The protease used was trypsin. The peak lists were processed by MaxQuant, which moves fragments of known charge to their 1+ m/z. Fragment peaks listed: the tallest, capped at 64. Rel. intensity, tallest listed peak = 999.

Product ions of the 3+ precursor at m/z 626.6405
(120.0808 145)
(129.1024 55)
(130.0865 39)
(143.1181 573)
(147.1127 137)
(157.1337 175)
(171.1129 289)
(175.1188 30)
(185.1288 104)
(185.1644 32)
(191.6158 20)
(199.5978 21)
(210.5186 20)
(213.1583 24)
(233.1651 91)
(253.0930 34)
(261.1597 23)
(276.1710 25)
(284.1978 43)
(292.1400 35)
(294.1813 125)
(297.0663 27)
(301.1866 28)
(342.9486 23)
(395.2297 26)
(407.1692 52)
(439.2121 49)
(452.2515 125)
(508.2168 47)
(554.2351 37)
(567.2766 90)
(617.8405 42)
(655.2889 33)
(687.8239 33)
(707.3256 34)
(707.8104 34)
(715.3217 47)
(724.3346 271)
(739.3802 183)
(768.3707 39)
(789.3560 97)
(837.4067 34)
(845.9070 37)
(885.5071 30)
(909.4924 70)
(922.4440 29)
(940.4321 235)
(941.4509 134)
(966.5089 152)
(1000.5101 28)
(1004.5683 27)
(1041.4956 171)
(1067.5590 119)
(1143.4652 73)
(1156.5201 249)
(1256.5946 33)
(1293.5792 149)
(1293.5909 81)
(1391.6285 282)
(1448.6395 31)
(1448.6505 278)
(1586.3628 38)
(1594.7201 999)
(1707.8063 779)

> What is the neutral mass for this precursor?
Neutral mass = 3 × (m/z − 1.00728) = 1876.900 Da.

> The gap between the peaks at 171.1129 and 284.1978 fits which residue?
Gap of 113.0849 observed, consistent with residue mass 113.0841 for leucine or isoleucine (L/I).

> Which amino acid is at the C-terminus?
The residue is lysine (K).

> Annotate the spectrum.
1594.7201 (y14+), 1707.8063 (y15+), 143.1181 (a2+), 171.1129 (b2+), 724.3346 (y13++), 1156.5201 (y10+), 1041.4956 (y9+), 1293.5792 (y11+), 120.0808 (imm. F), 147.1127 (y1+), 294.1813 (y2+), 452.2515 (y4+), 789.3560 (y14-NH3++), 233.1651 (int(IF-CO)), 567.2766 (y5+), 129.1024 (y1-H2O+), 407.1692 (int(GPHD)), 439.2121 (int(FGPH)), 715.3217 (y13-H2O++), 284.1978 (b3+), 130.0865 (y1-NH3+), 292.1400 (int(GPH)), 253.0930 (int(HD)), 185.1644 (int(VI-CO)), 395.2297 (y3+), 276.1710 (y2-H2O+), 213.1583 (int(VI)), 261.1597 (int(IF))

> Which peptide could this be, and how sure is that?
AVIFGPHDTPFEDGTFK (prob. 99%)

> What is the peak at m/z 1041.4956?
That's y9+ at m/z 1041.4956, in other words the last 9 residues (TPFEDGTFK), charge 1+.

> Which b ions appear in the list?
b2 and b3.